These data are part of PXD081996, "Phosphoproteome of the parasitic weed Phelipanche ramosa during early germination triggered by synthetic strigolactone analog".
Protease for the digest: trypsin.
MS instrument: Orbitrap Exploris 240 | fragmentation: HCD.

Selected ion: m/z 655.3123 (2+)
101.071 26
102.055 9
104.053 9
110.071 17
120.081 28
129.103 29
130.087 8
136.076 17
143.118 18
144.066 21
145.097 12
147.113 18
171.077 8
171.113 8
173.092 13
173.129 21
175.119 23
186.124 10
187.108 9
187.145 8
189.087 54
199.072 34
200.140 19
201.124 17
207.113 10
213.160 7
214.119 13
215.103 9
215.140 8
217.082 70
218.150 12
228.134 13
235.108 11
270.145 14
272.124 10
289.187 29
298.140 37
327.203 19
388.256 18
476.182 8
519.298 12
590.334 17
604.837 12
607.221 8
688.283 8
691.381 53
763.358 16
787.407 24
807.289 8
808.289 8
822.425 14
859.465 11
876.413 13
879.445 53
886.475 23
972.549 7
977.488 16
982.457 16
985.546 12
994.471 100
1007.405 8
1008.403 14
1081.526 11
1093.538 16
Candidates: {"DTVDGMTAMVAAK": "99%"}
Chemical formula: C53H92N14O20S2
Theoretical neutral mass: 1308.6054 Da
Explained intensity: 58%
Bond coverage: 11 of 12
Observed mass: 1308.610 Da
Order not fixed by the main ion series: D1-T2
Matched peaks: 994.471 y10, 217.082 b2, 189.087 a2, 691.381 y7, 879.445 y9, 298.140 b3-H2O, 199.072 b2-H2O, 129.103 y1-H2O, 289.187 y3, 200.140 y2-H2O, 388.256 y4, 147.113 y1, 143.118 VA-CO internal, 590.334 y6, 201.124 y2-NH3, 1093.538 y11, 822.425 y8, 173.092 TA internal, 145.097 TA-CO internal, 519.298 y5, 218.150 y2, 272.124 VDG internal, 215.103 VD internal, 104.053 imm M, 187.108 VD-CO internal, 130.087 y1-NH3, 171.113 VA internal